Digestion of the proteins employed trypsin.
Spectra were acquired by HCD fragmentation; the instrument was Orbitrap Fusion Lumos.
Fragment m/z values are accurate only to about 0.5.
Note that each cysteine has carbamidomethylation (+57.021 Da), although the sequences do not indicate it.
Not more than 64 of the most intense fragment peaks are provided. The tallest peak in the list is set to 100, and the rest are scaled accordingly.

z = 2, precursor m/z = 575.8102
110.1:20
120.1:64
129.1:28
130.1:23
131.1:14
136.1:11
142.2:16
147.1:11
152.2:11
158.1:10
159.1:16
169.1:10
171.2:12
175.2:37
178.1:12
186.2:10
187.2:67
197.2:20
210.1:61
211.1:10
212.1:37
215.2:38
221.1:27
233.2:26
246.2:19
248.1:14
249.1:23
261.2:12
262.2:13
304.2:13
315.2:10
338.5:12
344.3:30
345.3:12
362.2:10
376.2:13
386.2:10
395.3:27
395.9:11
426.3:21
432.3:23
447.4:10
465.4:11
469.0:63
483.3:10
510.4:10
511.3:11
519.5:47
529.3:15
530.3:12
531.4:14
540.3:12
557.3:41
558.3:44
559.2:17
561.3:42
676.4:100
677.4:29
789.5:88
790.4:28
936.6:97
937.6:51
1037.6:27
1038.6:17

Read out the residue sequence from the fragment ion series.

The precursor appears at m/z 575.8102 with charge 2+; its neutral mass is 1149.606 Da.

Series: y; read from: C-terminus; start: water plus a proton (19.018):
y1 175.2: +156.2 = R
y2 304.2: +129.0 = E
y3 432.3: +128.1 = K/Q
y4 561.3: +129.0 = E
y5 676.4: +115.1 = D
y6 789.5: +113.1 = L/I
y7 936.6: +147.1 = F
y8 1037.6: +101.0 = T
Taking the last y ion from MH+ leaves 113.0 = L/I

b series, read from the N-terminus, starting from a proton (1.007):
b2 215.2: +214.2 = a mass that would fit D + V, or L/I + T
b3 362.2: +147.0 = F

The peptide that matches is LTFLDEKER, with a calculated mass of 1149.603 Da. Telling L from I or K from Q takes more than these masses.

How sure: 0.99
Fragment annotation:
* 175.2 = y1
* 304.2 = y2
* 432.3 = y3
* 561.3 = y4
* 676.4 = y5
* 789.5 = y6
* 395.3 = y6^2
* 936.6 = y7
* 469.0 = y7^2
* 1037.6 = y8
* 519.5 = y8^2
* 215.2 = b2
* 362.2 = b3
* 158.1 = y1-NH3
* 197.2 = b2-H2O
* 344.3 = b3-H2O
* 187.2 = a2
* 447.4 = a4
* 120.1 = immonium F
* 677.4 = y5 iso1
* 790.4 = y6 iso1
* 937.6 = y7 iso1
* 1038.6 = y8 iso1